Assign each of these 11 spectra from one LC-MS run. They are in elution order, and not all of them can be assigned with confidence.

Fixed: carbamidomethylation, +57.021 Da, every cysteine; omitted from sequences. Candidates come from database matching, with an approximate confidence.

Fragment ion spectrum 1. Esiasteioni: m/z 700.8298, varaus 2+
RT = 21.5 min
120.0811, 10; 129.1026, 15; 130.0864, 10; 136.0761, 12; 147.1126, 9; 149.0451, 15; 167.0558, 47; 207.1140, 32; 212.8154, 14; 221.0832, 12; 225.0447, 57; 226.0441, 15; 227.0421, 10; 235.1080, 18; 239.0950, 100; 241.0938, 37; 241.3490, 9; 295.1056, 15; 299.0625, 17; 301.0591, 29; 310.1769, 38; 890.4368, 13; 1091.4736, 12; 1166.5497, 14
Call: AYFEAHKEDYK - 90%
Calculated monoisotopic mass: 1399.6408 Da
Labelled peaks:
| m/z | ion |
|---|---|
| 147.1126 | y1 |
| 310.1769 | y2 |
| 890.4368 | y7 |
| 1166.5497 | y9 |
| 235.1080 | b2 |
| 1091.4736 | b9 |
| 129.1026 | y1-18 |
| 130.0864 | y1-17 |
| 207.1140 | a2 |
| 120.0811 | Imm-F |
| 136.0761 | Imm-Y |

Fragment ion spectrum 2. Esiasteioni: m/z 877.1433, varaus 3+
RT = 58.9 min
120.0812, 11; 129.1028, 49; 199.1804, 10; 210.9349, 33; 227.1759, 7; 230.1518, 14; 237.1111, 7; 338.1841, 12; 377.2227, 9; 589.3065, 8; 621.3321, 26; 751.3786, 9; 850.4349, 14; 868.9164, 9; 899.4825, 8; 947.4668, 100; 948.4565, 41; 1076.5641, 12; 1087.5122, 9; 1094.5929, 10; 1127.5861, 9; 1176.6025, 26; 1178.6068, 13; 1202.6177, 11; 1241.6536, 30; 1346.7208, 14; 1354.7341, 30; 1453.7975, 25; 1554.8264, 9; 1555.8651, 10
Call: LLTGERPEPTFLVTKPFNPDMVK - 90%
Calculated monoisotopic mass: 2628.3985 Da
Labelled peaks:
| m/z | ion |
|---|---|
| 377.2227 | y3 |
| 589.3065 | y5 |
| 947.4668 | y8 |
| 1176.6025 | y10 |
| 227.1759 | b2 |
| 1094.5929 | b10 |
| 1241.6536 | b11 |
| 621.3321 | b11(2+) |
| 1354.7341 | b12 |
| 1453.7975 | b13 |
| 1554.8264 | b14 |
| 129.1028 | y1-18 |
| 1076.5641 | b10-18 |
| 199.1804 | a2 |
| 230.1518 | int(TK) |
| 120.0812 | Imm-F |

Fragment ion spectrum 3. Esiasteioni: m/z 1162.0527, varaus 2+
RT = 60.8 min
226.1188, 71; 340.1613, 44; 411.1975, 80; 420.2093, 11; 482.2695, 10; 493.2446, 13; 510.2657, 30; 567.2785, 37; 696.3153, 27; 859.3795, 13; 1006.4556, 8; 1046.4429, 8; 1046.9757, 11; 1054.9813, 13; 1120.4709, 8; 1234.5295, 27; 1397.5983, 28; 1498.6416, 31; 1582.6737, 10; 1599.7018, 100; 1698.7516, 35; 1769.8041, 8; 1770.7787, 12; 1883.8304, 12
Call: LTPQNAVTTYNNFYEFGTDK - 99%
Calculated monoisotopic mass: 2322.0804 Da
Labelled peaks:
| m/z | ion |
|---|---|
| 420.2093 | y4 |
| 567.2785 | y5 |
| 696.3153 | y6 |
| 859.3795 | y7 |
| 1006.4556 | y8 |
| 1234.5295 | y10 |
| 1397.5983 | y11 |
| 1498.6416 | y12 |
| 1599.7018 | y13 |
| 1698.7516 | y14 |
| 1769.8041 | y15 |
| 1883.8304 | y16 |
| 1054.9813 | y18(2+) |
| 1582.6737 | y13-17 |
| 226.1188 | int(PQ) |
| 340.1613 | int(PQN) |
| 411.1975 | int(PQNA) |
| 510.2657 | int(PQNAV) |

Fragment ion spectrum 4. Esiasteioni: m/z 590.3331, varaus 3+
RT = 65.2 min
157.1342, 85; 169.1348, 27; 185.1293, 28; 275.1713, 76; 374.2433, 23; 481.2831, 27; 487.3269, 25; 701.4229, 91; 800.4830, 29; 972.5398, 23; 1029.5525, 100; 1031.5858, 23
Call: ALTAAAQIGGDVDVLVAGK - 90%
Calculated monoisotopic mass: 1767.9731 Da
Labelled peaks:
| m/z | ion |
|---|---|
| 275.1713 | y3 |
| 374.2433 | y4 |
| 487.3269 | y5 |
| 701.4229 | y7 |
| 800.4830 | y8 |
| 972.5398 | y10 |
| 1029.5525 | y11 |
| 185.1293 | b2 |
| 481.2831 | b6-18 |
| 157.1342 | a2 |

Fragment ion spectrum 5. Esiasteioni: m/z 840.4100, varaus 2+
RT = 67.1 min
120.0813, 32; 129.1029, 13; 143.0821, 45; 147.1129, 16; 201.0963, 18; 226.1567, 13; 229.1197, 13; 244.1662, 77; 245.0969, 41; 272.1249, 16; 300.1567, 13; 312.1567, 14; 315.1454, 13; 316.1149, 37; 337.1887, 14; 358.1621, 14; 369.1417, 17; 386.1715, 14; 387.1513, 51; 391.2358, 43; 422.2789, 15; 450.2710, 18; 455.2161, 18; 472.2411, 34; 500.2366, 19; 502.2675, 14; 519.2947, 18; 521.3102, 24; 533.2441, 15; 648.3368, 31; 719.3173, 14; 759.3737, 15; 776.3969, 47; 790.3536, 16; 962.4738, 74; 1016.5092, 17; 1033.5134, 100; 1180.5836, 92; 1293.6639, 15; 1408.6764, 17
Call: AAEDLFAWQEQFPK - 99%
Calculated monoisotopic mass: 1678.7991 Da
Labelled peaks:
| m/z | ion |
|---|---|
| 147.1129 | y1 |
| 244.1662 | y2 |
| 391.2358 | y3 |
| 519.2947 | y4 |
| 648.3368 | y5 |
| 776.3969 | y6 |
| 962.4738 | y7 |
| 1033.5134 | y8 |
| 1180.5836 | y9 |
| 1293.6639 | y10 |
| 143.0821 | b2 |
| 272.1249 | b3 |
| 387.1513 | b4 |
| 500.2366 | b5 |
| 129.1029 | y1-18 |
| 226.1567 | y2-18 |
| 502.2675 | y4-17 |
| 759.3737 | y6-17 |
| 369.1417 | b4-18 |
| 472.2411 | a5 |
| 229.1197 | int(DL) |
| 315.1454 | int(WQ) |
| 316.1149 | int(AED) |
| 358.1621 | int(EDL) |
| 120.0813 | Imm-F |

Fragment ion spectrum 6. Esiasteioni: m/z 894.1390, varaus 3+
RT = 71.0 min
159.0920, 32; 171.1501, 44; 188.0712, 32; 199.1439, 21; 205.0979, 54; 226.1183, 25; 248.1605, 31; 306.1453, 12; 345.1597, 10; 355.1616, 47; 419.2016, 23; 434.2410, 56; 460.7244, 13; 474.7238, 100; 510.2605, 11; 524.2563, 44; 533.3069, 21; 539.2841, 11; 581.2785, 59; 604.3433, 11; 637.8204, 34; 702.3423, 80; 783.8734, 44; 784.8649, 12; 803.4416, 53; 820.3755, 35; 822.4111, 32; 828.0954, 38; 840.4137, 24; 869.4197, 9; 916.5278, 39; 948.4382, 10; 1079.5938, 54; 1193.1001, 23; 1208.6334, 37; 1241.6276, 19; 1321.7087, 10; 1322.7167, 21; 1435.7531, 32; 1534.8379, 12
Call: VVPPGTGICHQVNLEYLAQAVWTK - 99%
Calculated monoisotopic mass: 2679.3843 Da
Labelled peaks:
| m/z | ion |
|---|---|
| 248.1605 | y2 |
| 434.2410 | y3 |
| 533.3069 | y4 |
| 604.3433 | y5 |
| 803.4416 | y7 |
| 916.5278 | y8 |
| 1079.5938 | y9 |
| 1208.6334 | y10 |
| 1321.7087 | y11 |
| 1435.7531 | y12 |
| 1534.8379 | y13 |
| 1193.1001 | y21(2+) |
| 1241.6276 | y22(2+) |
| 199.1439 | b2 |
| 171.1501 | a2 |
| 159.0920 | Imm-W |

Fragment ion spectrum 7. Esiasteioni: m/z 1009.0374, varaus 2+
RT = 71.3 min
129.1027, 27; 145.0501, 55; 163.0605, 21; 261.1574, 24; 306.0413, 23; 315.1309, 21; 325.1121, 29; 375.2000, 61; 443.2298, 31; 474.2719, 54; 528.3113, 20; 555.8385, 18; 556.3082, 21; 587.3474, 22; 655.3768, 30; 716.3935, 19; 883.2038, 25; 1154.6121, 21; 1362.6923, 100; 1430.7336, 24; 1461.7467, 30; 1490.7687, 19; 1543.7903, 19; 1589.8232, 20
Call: KAGADIVGAEELFEIVNGGK - 90%
Calculated monoisotopic mass: 2016.0528 Da
Labelled peaks:
| m/z | ion |
|---|---|
| 261.1574 | y3 |
| 375.2000 | y4 |
| 474.2719 | y5 |
| 587.3474 | y6 |
| 716.3935 | y7 |
| 1362.6923 | y13 |
| 1461.7467 | y14 |
| 443.2298 | b5 |
| 556.3082 | b6 |
| 655.3768 | b7 |
| 1154.6121 | b12 |
| 1430.7336 | b14 |
| 1543.7903 | b15 |
| 129.1027 | y1-18 |
| 528.3113 | a6 |
| 315.1309 | int(AGAD) |

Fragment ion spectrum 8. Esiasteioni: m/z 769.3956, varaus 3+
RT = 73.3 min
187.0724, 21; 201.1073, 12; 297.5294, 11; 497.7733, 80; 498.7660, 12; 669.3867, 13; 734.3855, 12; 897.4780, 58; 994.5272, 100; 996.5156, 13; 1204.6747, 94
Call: GEMFGPGNAQLPLPPMLMIHR - 90%
Calculated monoisotopic mass: 2305.1534 Da
Labelled peaks:
| m/z | ion |
|---|---|
| 669.3867 | y5 |
| 897.4780 | y7 |
| 994.5272 | y8 |
| 497.7733 | y8(2+) |
| 1204.6747 | y10 |
| 187.0724 | b2 |

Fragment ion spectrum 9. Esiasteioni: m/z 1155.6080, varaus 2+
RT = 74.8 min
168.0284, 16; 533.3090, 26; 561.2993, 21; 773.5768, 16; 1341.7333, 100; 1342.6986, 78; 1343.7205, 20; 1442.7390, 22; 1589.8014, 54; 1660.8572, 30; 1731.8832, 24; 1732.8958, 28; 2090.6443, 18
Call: EPVGPVAAFTPWNFPINQAVR - 60%
Labelled peaks:
| m/z | ion |
|---|---|
| 1442.7390 | y12 |
| 1589.8014 | y13 |
| 1660.8572 | y14 |
| 1731.8832 | y15 |
| 561.2993 | b6-18 |
| 1732.8958 | y15 iso1 |

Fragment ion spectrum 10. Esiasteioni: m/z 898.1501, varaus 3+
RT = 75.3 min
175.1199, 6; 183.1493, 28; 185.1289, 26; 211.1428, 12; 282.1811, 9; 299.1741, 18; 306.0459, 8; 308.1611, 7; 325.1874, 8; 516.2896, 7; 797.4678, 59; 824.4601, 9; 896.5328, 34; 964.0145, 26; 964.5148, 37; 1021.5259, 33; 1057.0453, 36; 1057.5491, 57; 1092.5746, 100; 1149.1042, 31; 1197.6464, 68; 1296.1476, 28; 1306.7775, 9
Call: LANPIAADMSDMRPSLLPGLLAAAQR - 90%
Calculated monoisotopic mass: 2691.4200 Da
Labelled peaks:
| m/z | ion |
|---|---|
| 175.1199 | y1 |
| 516.2896 | y5 |
| 896.5328 | y9 |
| 1306.7775 | y13 |
| 797.4678 | y15(2+) |
| 964.0145 | y18(2+) |
| 1021.5259 | y19(2+) |
| 1057.0453 | y20(2+) |
| 1092.5746 | y21(2+) |
| 1149.1042 | y22(2+) |
| 1197.6464 | y23(2+) |
| 185.1289 | b2 |
| 299.1741 | b3 |
| 183.1493 | int(PI-28) |
| 211.1428 | int(PI) |
| 282.1811 | int(PIA) |
| 325.1874 | int(NPI) |
| 964.5148 | y18(2+) iso1 |
| 1057.5491 | y20(2+) iso1 |

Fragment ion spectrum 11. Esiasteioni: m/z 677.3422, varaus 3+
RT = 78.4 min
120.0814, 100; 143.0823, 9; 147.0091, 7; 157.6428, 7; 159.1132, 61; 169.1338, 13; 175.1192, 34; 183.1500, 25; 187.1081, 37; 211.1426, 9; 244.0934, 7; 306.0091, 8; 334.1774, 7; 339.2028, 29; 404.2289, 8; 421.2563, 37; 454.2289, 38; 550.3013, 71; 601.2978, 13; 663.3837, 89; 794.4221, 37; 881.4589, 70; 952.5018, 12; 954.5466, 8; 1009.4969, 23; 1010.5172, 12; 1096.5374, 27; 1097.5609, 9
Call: SVFPIQDFSGASMLEFVR - 99%
Calculated monoisotopic mass: 2028.9979 Da
Labelled peaks:
| m/z | ion |
|---|---|
| 175.1192 | y1 |
| 421.2563 | y3 |
| 550.3013 | y4 |
| 663.3837 | y5 |
| 794.4221 | y6 |
| 881.4589 | y7 |
| 952.5018 | y8 |
| 1096.5374 | y10 |
| 187.1081 | b2 |
| 334.1774 | b3 |
| 404.2289 | y3-17 |
| 159.1132 | a2 |
| 183.1500 | int(PI-28) |
| 211.1426 | int(PI) |
| 244.0934 | int(QD) |
| 339.2028 | int(PIQ) |
| 454.2289 | int(PIQD) |
| 601.2978 | int(PIQDF) |
| 120.0814 | Imm-F |

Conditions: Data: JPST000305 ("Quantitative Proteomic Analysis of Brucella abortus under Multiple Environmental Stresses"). The origin of the sample is Brucella abortus. Recorded for this sample: strain: 104-M; material: cells. Peptides were produced with trypsin as the protease. Mass spectrometer: Q Exactive.